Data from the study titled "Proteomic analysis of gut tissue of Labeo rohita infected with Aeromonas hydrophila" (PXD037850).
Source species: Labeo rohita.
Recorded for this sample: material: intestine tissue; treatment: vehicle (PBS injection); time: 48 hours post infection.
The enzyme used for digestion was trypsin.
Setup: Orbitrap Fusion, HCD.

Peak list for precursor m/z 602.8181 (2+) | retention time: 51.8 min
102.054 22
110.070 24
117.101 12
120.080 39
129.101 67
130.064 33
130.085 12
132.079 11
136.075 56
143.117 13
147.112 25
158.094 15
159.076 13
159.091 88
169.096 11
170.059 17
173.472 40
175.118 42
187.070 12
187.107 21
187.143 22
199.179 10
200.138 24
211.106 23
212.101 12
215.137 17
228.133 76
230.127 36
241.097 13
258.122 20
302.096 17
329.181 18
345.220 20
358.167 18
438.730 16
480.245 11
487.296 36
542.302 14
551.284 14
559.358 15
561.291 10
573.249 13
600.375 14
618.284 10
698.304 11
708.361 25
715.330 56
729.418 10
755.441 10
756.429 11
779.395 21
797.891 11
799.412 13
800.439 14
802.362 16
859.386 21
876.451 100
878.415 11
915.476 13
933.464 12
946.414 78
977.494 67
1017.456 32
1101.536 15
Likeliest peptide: VQTPAFTDAVR
Match probability: 99%
Molecular formula: C53H85N15O17 | Theoretical neutral mass: 1203.6248 Da | Precursor error: -2.6 ppm | Explained intensity: 32% | Bond coverage: 7 of 10 | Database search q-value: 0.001
Fragment matches:
y8: 876.451
b2: 228.133
y9: 977.494
y1: 175.118
imm F: 120.080
y6: 708.361
a2: 200.138
b2-NH3: 211.106
y7: 779.395
y3: 345.220
b3: 329.181
y8 2+: 438.730
y1-NH3: 158.094
b5-NH3: 480.245
y5: 561.291